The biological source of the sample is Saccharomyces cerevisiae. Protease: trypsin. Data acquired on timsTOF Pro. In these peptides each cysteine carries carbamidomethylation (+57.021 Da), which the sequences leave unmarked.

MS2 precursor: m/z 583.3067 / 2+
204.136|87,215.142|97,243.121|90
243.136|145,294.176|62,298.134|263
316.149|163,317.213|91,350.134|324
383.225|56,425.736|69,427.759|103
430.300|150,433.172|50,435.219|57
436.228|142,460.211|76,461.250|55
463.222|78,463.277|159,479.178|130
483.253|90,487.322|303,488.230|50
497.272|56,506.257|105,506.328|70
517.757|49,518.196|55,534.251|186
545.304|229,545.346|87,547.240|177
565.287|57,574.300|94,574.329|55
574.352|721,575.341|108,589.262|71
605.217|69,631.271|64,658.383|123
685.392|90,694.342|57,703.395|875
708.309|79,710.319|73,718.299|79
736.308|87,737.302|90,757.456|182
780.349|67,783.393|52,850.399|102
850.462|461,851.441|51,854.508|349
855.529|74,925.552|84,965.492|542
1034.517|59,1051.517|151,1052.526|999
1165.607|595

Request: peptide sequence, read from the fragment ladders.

Since the precursor at m/z 583.3067 has charge 2+, its neutral mass is 1164.599 Da.

y series (read from the C-terminus; start 19.018, water plus a proton):
y2 204.136: +185.118 = tentatively G + K, order unknown
y3 317.213: +113.077 = L/I
y4 430.300: +113.087 = L/I
y5 487.322: +57.022 = G
y6 574.352: +87.030 = S
y7 703.395: +129.043 = E
y8 850.462: +147.067 = F
y9 965.492: +115.030 = D
y10 1052.526: +87.034 = S
From the last y ion to the whole peptide (MH+): 113.08 = L/I

With a proton (1.007) as the starting point, the b ladder from the N-terminus reads:
b? 316.149: +315.142 = tentatively E + W, order unknown
b? 463.222: +147.073 = F
b? 736.308: +273.086 = residues not identified by this step

What the steps support is LSDFESGLL[gap 185.118]; they leave the rest open. Any L could be I.

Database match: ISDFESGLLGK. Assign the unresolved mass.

- GK: calculated 185.116, observed 185.118
The whole peptide comes to 1164.603 Da, against 1164.599 measured.

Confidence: very strong
What each peak is: {"1052.526": "y10", "703.395": "y7", "574.352": "y6", "1165.607": "p", "965.492": "y9", "850.462": "y8", "350.134": "int SDF", "487.322": "y5", "316.149": "b3", "430.300": "y4", "479.178": "int SDFE", "574.300": "p-H2O++", "317.213": "y3", "685.392": "y7-H2O", "483.253": "y9++", "736.308": "b7", "204.136": "y2", "718.299": "b7-H2O", "463.222": "b4", "425.736": "y8++", "1034.517": "y10-H2O", "435.219": "a4", "517.757": "y10-H2O++"}